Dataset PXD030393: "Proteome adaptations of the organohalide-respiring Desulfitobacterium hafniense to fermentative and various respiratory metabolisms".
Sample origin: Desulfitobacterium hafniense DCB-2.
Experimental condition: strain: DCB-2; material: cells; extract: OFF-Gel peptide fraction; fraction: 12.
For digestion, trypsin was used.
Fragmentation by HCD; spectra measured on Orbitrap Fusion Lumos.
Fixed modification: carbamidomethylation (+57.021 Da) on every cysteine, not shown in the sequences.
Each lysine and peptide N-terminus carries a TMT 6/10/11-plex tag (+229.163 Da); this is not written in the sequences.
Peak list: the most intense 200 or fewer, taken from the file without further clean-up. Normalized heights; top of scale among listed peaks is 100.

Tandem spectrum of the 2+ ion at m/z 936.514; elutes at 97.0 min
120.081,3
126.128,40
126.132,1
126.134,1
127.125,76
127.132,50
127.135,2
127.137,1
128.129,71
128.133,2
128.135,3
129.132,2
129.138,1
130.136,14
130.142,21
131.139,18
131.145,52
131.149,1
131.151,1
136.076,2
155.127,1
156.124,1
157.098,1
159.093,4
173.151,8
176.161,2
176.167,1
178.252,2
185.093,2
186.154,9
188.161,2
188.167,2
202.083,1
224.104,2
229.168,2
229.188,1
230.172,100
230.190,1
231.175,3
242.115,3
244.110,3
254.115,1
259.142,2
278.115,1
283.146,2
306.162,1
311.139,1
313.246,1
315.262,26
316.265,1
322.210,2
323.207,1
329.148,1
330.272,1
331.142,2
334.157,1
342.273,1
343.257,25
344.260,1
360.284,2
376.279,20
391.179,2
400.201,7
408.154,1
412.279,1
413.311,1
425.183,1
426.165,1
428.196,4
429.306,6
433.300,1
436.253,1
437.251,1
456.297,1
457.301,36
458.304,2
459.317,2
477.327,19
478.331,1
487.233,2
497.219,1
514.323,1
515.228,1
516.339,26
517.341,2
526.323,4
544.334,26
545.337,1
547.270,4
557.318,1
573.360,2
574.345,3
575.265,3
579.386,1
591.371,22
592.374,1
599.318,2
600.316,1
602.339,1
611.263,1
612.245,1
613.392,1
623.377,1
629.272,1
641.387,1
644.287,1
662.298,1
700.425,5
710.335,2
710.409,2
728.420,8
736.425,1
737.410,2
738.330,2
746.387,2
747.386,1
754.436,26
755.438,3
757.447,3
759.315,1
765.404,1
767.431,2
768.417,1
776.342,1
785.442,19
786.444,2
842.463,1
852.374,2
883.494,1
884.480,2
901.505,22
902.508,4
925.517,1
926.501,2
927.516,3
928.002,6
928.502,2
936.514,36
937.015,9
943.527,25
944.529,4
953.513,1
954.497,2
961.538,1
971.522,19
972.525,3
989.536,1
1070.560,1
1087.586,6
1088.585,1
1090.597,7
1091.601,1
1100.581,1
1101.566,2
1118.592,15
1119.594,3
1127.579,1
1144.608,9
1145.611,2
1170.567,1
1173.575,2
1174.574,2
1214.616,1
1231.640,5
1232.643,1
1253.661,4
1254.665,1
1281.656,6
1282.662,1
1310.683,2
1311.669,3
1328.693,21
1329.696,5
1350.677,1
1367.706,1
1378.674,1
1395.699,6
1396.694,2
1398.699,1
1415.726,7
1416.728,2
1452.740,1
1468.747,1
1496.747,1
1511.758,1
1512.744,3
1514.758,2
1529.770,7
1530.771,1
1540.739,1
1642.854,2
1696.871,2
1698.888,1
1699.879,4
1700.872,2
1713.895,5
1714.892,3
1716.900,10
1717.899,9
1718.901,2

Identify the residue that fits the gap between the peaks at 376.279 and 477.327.
A residue mass of 101.048, that of threonine (T), matches the observed gap of 101.048.

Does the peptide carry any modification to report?
No, there is none to report.

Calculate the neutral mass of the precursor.
1871.013 Da, where the mass equals 2 times (m/z − 1.00728).

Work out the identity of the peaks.
120.081  immonium F
126.128  tag reporter
126.132  tag reporter
126.134  tag reporter
127.125  tag reporter
127.132  tag reporter
127.135  tag reporter
127.137  tag reporter
128.129  tag reporter
128.133  tag reporter
128.135  tag reporter
129.132  tag reporter
129.138  tag reporter
130.136  tag reporter
130.142  tag reporter
131.139  tag reporter
131.145  tag reporter
131.149  tag reporter
131.151  tag reporter
136.076  immonium Y
157.098  int(SP-CO)
159.093  immonium W
185.093  int(SP)
202.083  int(NS)
224.104  int(PSG-H2O)
230.172  whole tag
231.175  whole tag 13C
242.115  int(PSG)
244.110  int(GW)
278.115  int(YN)
283.146  int(FY-CO)
306.162  int(WF-CO)
311.139  int(FY)
315.262  a(1)+
316.265  a(1)+ 13C
329.148  int(SPSG)
331.142  int(SGW)
334.157  int(WF)
343.257  b(1)+
344.260  b(1)+ 13C
376.279  y(1)+
391.179  int(GWF)
425.183  int(FYN)
428.196  int(PSGW)
429.306  a(2)+
457.301  b(2)+
458.304  b(2)+ 13C
459.317  y(2)-H2O+
477.327  y(2)+
478.331  y(2)+ 13C
497.219  int(WFY)
516.339  a(3)+
517.341  a(3)+ 13C
526.323  b(3)-H2O+
544.334  b(3)+
545.337  b(3)+ 13C
573.360  y(3)-H2O+
574.345  y(3)-NH3+
575.265  int(PSGWF)
591.371  y(3)+
592.374  y(3)+ 13C
611.263  int(WFYN)
613.392  a(4)+
623.377  b(4)-H2O+
641.387  b(4)+
700.425  a(5)+
710.409  b(5)-H2O+
728.420  b(5)+
736.425  y(4)-H2O+
737.410  y(4)-NH3+
738.330  int(PSGWFY)
754.436  y(4)+
755.438  y(4)+ 13C
757.447  a(6)+
767.431  b(6)-H2O+
768.417  b(6)-NH3+
785.442  b(6)+
786.444  b(6)+ 13C
883.494  y(5)-H2O+
884.480  y(5)-NH3+
901.505  y(5)+
902.508  y(5)+ 13C
927.516  p-H2O++
928.002  p-NH3++
928.502  p-NH3++ 13C
936.514  p++
937.015  p++ 13C
943.527  a(7)+
944.529  a(7)+ 13C
953.513  b(7)-H2O+
954.497  b(7)-NH3+
971.522  b(7)+
972.525  b(7)+ 13C
1070.560  y(6)-NH3+
1087.586  y(6)+
1088.585  y(6)+ 13C
1090.597  a(8)+
1091.601  a(8)+ 13C
1100.581  b(8)-H2O+
1101.566  b(8)-NH3+
1118.592  b(8)+
1119.594  b(8)+ 13C
1127.579  y(7)-NH3+
1144.608  y(7)+
1145.611  y(7)+ 13C
1214.616  y(8)-NH3+
1231.640  y(8)+
1232.643  y(8)+ 13C
1253.661  a(9)+
1254.665  a(9)+ 13C
1281.656  b(9)+
1282.662  b(9)+ 13C
1310.683  y(9)-H2O+
1311.669  y(9)-NH3+
1328.693  y(9)+
1329.696  y(9)+ 13C
1367.706  a(10)+
1378.674  b(10)-NH3+
1395.699  b(10)+
1396.694  b(10)+ 13C
1398.699  y(10)-NH3+
1415.726  y(10)+
1416.728  y(10)+ 13C
1468.747  a(11)+
1496.747  b(11)+
1511.758  y(11)-H2O+
1512.744  y(11)-NH3+
1529.770  y(11)+
1530.771  y(11)+ 13C

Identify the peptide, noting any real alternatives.
  INSPSGWFYNTK (confidence 99%)

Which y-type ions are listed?
y1, y2, y3, y4, y5, y6, y7, y8, y9, y10 and y11.

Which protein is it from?
Sulfite reductase, dissimilatory-type alpha subunit (Dhaf_0252, B8G0Q1), residues 89 to 100.

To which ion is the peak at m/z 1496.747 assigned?
The annotation at m/z 1496.747 is b(11)+, which stands for the first 11 residues (INSPSGWFYNT), charge 1+.